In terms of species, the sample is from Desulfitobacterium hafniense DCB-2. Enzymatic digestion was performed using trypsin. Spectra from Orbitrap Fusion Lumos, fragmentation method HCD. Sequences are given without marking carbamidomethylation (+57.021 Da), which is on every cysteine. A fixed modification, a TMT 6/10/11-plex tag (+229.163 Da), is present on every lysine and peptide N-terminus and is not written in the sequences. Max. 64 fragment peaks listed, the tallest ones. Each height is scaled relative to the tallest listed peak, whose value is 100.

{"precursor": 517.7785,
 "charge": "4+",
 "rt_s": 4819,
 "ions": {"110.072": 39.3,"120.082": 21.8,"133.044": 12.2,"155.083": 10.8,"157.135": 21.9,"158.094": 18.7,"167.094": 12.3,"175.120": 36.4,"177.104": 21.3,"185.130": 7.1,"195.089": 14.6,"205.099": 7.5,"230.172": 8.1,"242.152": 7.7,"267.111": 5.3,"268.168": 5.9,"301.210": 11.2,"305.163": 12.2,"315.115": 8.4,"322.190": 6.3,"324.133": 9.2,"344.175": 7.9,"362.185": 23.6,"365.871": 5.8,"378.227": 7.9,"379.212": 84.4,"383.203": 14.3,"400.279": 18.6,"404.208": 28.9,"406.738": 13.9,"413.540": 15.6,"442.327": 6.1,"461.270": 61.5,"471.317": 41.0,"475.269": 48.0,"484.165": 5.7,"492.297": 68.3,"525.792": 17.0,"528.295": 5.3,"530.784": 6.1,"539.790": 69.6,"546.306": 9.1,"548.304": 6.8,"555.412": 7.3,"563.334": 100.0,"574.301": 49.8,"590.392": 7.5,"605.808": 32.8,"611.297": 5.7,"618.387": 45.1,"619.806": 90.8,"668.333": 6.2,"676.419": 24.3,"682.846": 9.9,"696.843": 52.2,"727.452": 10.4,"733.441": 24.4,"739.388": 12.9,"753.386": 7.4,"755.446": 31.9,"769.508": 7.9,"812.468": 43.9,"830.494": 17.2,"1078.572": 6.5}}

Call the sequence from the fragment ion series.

Precursor (4+) at m/z 517.7785: neutral mass 2067.085 Da.

y series (read from the C-terminus; start 19.018, water plus a proton):
y1 175.120: +156.102 = R
y2 322.190: +147.070 = F
y3 379.212: +57.022 = G
y4 492.297: +113.085 = L/I
y5 563.334: +71.037 = A
y6 676.419: +113.085 = L/I
y7 733.441: +57.022 = G
y8 830.494: +97.053 = P
Mass difference, last y ion to MH+: 1237.60 = a gap (residues unknown)

The b-ion series, read from the N-terminus, with a start of 1.007 (one proton):
b1 301.210: +300.203 = A with the terminal +229.16
b2 400.279: +99.069 = V
b3 471.317: +71.038 = A
b4 618.387: +147.070 = F
b5 755.446: +137.059 = H
b6 812.468: +57.022 = G
b8 1078.572: +266.104 = possibly E + H (order not shown)

From b 1078.572, y 830.494 and the neutral mass: 160.03 = C(+57.02)

That gives AVAFHG[gap 266.104]CPGLALGFR; these steps do not settle the rest. Any L could be I.

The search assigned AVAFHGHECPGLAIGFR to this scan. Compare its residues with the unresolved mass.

Gap 266.104 -> HE (266.102)
Total: 2067.068 Da calculated, 2067.085 Da from the precursor.

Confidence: 99%
Labelled peaks: 110.07 = imm. H, 120.08 = imm. F, 133.04 = imm. C(cam), 155.08 = internal PG, 157.14 = internal LA-CO, 158.09 = y(1)-NH3, 167.09 = internal HG-CO, 175.12 = y(1), 177.10 = internal GF-CO, 185.13 = internal LA, 195.09 = internal HG, 205.10 = internal GF, 230.17 = intact tag, 242.15 = internal GLA, 267.11 = internal HE, 268.17 = internal PGL, 301.21 = b(1), 305.16 = y(2)-NH3, 315.12 = internal CPG, 322.19 = y(2), 324.13 = internal GHE, 362.19 = y(3)-NH3, 378.23 = b(5)++, 379.21 = y(3), 400.28 = b(2), 406.74 = b(6)++, 413.54 = b(9)+++, 471.32 = b(3), 475.27 = b(7)++, 484.17 = internal GHEC, 492.30 = y(4), 530.78 = b(8)-H2O++, 539.79 = b(8)++, 546.31 = y(5)-NH3, 563.33 = y(5), 590.39 = a(4), 618.39 = b(4), 619.81 = b(9)++, 668.33 = b(10)++, 676.42 = y(6), 696.84 = b(11)++, 727.45 = a(5), 733.44 = y(7), 753.39 = b(12)++, 755.45 = b(5), 812.47 = b(6), 830.49 = y(8), 1078.57 = b(8)